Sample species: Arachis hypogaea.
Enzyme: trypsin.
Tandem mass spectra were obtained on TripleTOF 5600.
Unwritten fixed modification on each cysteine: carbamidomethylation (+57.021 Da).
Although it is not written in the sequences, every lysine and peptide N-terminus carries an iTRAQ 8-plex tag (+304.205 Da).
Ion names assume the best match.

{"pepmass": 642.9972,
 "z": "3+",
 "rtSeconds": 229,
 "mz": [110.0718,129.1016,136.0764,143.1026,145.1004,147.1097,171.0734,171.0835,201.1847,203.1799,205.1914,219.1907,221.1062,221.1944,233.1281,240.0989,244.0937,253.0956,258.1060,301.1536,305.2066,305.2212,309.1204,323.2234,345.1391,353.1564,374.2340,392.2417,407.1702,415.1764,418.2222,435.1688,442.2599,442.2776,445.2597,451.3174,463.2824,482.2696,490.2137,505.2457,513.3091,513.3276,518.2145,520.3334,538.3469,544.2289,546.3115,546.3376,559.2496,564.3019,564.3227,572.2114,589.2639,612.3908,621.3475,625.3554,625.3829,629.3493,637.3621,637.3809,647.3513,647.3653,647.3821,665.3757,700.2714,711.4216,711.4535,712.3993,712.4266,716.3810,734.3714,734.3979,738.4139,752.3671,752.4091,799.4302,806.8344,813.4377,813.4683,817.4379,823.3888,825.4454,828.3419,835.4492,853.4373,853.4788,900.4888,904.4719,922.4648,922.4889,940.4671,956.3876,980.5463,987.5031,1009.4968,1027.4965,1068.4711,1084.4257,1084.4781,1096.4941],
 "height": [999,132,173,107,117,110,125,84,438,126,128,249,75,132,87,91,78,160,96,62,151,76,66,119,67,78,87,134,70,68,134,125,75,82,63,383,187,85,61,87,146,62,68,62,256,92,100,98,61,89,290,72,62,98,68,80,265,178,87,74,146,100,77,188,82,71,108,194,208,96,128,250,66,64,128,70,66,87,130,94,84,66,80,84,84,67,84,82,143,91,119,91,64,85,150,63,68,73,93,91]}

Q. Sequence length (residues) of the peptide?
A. The peptide is 14 residues long.

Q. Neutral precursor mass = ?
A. Using (m/z − 1.00728) × 3, the mass is 1925.970 Da.

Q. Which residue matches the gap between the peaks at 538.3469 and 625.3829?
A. The gap is 87.0360, which matches serine (S), residue mass 87.0320.

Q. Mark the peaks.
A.
451.3174  y1 +K
538.3469  y2 +S
625.3829  y3 +S
712.4266  y4 +S
813.4683  y5 +T
900.4888  y6 +S
392.2417  b1 +S
463.2824  b2 +A
564.3227  b3 +T
665.3757  b4 +T
752.4091  b5 +S
520.3334  y2-H2O
546.3115  b3-H2O
647.3653  b4-H2O
734.3979  b5-H2O
835.4492  b6-H2O
922.4889  b7-H2O
1009.4968  b8-H2O
637.3809  a4

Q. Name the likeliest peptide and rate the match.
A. SATTSTSSSTSSSK
Reliability: secure
Could also be: none in contention

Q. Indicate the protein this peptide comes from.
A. 2Fe-2S ferredoxin-type domain-containing protein (Ahy_B09g095250, A0A444XE35), residues 31 to 44; number of other genes with the same peptide: 1.